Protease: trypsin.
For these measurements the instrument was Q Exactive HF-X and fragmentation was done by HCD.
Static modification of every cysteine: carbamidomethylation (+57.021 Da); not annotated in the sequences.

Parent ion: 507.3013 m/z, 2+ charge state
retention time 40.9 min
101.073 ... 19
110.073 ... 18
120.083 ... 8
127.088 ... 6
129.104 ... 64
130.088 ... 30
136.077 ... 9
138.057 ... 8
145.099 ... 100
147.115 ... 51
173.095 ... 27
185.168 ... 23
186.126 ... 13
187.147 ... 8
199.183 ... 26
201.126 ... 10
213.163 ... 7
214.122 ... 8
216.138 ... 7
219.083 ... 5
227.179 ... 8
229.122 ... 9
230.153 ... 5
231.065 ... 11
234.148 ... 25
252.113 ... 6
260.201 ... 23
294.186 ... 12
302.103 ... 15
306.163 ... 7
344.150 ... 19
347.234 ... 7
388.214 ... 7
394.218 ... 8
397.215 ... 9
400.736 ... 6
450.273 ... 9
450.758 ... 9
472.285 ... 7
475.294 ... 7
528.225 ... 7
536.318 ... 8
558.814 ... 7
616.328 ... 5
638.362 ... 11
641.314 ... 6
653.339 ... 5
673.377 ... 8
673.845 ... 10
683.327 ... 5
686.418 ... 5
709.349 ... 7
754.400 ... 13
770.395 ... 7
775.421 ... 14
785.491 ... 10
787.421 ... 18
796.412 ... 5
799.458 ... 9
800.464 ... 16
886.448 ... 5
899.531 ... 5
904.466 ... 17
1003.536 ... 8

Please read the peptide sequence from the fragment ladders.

The precursor, m/z 507.3013 with charge state 2+, has neutral mass 1012.588 Da.

Here is the y series, read from the C-terminus and starting from water plus a proton (19.018):
y1 147.115: +128.097 = K
y2 260.201: +113.086 = L/I
y4 536.318: +276.117 = a gap that could be E + F
y5 673.377: +137.059 = H
y6 787.421: +114.044 = N
Difference between MH+ and the last y ion: 226.17 = possibly L/I + L/I

b series, read from the N-terminus, starting from a proton (1.007):
b2 227.179: +226.172 = possibly L/I + L/I
b? 754.400: +527.221 = a gap (residues unknown)
Last b ion to whole peptide (MH+, less water): 241.18 = a gap that could be K + L/I

The steps fix <gap 226.172>NH<gap 276.117>LK, where a mass stands for residues that they leave open. Read L as L or I.

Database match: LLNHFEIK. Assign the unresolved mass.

Gap 226.172 -> LL (226.168)
Gap 276.117 -> FE (276.111)
The peptide's calculated mass is 1012.571 Da.

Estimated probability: 0.99
Peak labels: [(129.104, "y1-H2O"), (147.115, "y1"), (130.088, "y1-NH3"), (199.183, "a2"), (260.201, "y2"), (110.073, "imm(H)"), (787.421, "y6"), (754.400, "b6"), (450.758, "y7²⁺"), (120.083, "imm(F)"), (227.179, "b2"), (673.377, "y5"), (394.218, "y6²⁺"), (536.318, "y4"), (528.225, "internal NHFE"), (770.395, "y6-NH3")]
Likely co-fragmented peptide: TADDLVEHYQLSK (3+), giving b2 173.095, y2 234.148, y3 347.234, y4 475.294, y5 638.362, y6 775.421, y7 904.466, y8 1003.536